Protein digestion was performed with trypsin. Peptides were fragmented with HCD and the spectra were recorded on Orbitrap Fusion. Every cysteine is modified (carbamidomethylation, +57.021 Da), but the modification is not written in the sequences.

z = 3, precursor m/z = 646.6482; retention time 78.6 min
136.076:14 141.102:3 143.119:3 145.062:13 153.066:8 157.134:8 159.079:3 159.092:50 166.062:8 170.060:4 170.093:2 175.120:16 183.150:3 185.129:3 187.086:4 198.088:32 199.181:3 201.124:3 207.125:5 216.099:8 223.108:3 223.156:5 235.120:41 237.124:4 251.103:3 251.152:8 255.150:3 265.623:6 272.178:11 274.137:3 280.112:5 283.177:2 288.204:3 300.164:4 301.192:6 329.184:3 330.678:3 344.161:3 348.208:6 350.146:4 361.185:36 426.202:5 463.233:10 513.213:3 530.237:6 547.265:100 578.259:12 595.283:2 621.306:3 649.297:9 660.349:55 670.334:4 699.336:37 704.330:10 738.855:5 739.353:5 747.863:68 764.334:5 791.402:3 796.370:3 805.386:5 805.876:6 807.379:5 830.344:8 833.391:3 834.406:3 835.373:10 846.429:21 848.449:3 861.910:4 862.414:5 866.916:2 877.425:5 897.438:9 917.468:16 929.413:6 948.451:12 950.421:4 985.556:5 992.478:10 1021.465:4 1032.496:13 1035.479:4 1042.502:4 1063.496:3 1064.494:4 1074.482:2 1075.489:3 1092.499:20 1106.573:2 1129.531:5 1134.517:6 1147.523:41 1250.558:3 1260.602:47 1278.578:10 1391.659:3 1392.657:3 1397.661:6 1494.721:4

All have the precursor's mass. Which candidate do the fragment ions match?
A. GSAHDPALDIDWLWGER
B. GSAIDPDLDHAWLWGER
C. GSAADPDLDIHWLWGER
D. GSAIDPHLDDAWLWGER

Choose D, GSAIDPHLDDAWLWGER. Matched b and y ions: 15 for A, 22 for B, 14 for C and 24 for D.

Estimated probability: 99%
Assignments:
m/z 145.062: b2
m/z 157.134: int. AI-CO
m/z 159.079: int. SA
m/z 159.092: imm W
m/z 175.120: y1
m/z 185.129: int. AI
m/z 198.088: b3-H2O
m/z 207.125: int. PH-CO
m/z 216.099: b3
m/z 223.156: int. HL-CO
m/z 235.120: int. PH
m/z 251.152: int. HL
m/z 265.623: y4-NH3++
m/z 274.137: y4++
m/z 329.184: b4
m/z 330.678: y5++
m/z 344.161: y3-NH3
m/z 350.146: int. DPH
m/z 361.185: y3
m/z 426.202: b5-H2O
m/z 463.233: int. IDPH
m/z 530.237: y4-NH3
m/z 547.265: y4
m/z 578.259: int. PHLDD
m/z 649.297: int. PHLDDA
m/z 660.349: y5
m/z 699.336: y11++
m/z 738.855: y12-H2O++
m/z 739.353: y12-NH3++
m/z 747.863: y12++
m/z 791.402: b8
m/z 796.370: y13-H2O++
m/z 846.429: y6
m/z 897.438: y15++
m/z 917.468: y7
m/z 1021.465: b10
m/z 1032.496: y8
m/z 1074.482: b11-H2O
m/z 1075.489: b11-H2O isotope
m/z 1092.499: b11
m/z 1147.523: y9
m/z 1260.602: y10
m/z 1278.578: b12
m/z 1391.659: b13
m/z 1392.657: b13 isotope
m/z 1397.661: y11
m/z 1494.721: y12